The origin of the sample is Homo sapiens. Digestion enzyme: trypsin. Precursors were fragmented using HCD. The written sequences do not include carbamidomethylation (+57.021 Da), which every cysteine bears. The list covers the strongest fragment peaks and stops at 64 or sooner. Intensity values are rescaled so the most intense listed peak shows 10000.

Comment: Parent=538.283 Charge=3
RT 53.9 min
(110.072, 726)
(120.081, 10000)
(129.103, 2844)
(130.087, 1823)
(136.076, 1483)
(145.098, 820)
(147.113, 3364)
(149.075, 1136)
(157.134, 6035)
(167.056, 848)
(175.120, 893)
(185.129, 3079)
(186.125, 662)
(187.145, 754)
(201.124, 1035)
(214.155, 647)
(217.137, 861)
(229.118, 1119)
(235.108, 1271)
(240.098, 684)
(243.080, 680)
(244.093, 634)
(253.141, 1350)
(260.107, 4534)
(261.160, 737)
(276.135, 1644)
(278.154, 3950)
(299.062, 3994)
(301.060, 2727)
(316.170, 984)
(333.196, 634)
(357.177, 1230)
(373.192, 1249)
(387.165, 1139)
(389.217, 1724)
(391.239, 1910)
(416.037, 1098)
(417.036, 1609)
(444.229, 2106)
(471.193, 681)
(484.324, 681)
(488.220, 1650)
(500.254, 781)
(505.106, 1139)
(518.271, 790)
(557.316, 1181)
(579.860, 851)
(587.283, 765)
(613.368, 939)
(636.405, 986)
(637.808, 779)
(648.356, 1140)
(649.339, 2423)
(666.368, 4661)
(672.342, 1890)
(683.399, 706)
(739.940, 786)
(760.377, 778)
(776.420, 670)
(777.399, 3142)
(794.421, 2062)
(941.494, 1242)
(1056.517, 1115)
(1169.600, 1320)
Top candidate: ALMQLDFQQFLMK, probability 0.99
Modifications: none
Chemical formula: C74H117N17O19S2
Intensity explained: 65%
Organism: Homo sapiens
Precursor neutral mass: 1611.827 Da
Residues whose order the peaks leave open: A1-L2, Q9-F10
Peak identities: 147.113 y1, 278.154 y2, 391.239 y3, 666.368 y5, 794.421 y6, 941.494 y7, 1056.517 y8, 1169.600 y9, 649.339 y10^2+, 185.129 b2, 316.170 b3, 444.229 b4, 557.316 b5, 672.342 b6, 129.103 y1-H2O, 130.087 y1-NH3, 777.399 y6-NH3, 157.134 a2, 201.124 LD-CO internal, 229.118 LD internal, 260.107 MQ internal, 261.160 FL internal, 276.135 FQ internal, 357.177 QLD internal, 373.192 LMQ internal, 389.217 QFL internal, 488.220 MQLD internal, 120.081 imm. F